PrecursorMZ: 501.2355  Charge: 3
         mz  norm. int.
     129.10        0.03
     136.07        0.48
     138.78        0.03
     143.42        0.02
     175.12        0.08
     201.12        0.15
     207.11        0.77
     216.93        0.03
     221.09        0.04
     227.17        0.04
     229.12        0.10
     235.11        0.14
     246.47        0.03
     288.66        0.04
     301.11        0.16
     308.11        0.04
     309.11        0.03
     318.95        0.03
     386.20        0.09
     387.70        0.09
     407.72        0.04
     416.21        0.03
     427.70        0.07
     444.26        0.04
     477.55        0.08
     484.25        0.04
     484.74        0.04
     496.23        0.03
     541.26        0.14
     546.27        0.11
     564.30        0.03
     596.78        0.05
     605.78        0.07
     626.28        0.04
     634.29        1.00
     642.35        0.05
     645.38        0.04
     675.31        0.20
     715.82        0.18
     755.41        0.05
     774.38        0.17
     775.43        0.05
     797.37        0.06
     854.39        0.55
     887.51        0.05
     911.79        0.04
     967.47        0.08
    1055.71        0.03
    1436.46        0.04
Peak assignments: y1 at 175.12 | y6 at 797.37 | y7 at 854.39 | y7^2 at 427.70 | y8 at 967.47 | y8^2 at 484.25 | y9^2 at 541.26 | y10^2 at 605.78 | y11^2 at 634.29 | y12^2 at 715.82 | y12^3 at 477.55 | b2 at 235.11 | y10-H2O^2 at 596.78 | a2 at 207.11 | int. YG at 221.09 | int. GEN at 301.11 | immonium Y at 136.07 | y8^2 M+1 at 484.74
Ranking: {"AYGENIGYSEKDR": 0.99}
PTMs: none; Molecular formula: C64H96N18O24; Theoretical neutral mass: 1500.6845 Da; Share of listed intensity explained: 69%; Bonds covered: 8 of 12; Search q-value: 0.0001; Neutral mass: 1500.685 Da; Residues the ladder does not order: Y8-D12

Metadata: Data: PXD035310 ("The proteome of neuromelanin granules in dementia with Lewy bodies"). Source species: Homo sapiens. The proteins had been digested by trypsin. MS/MS on Orbitrap Fusion Lumos, fragmentation by HCD.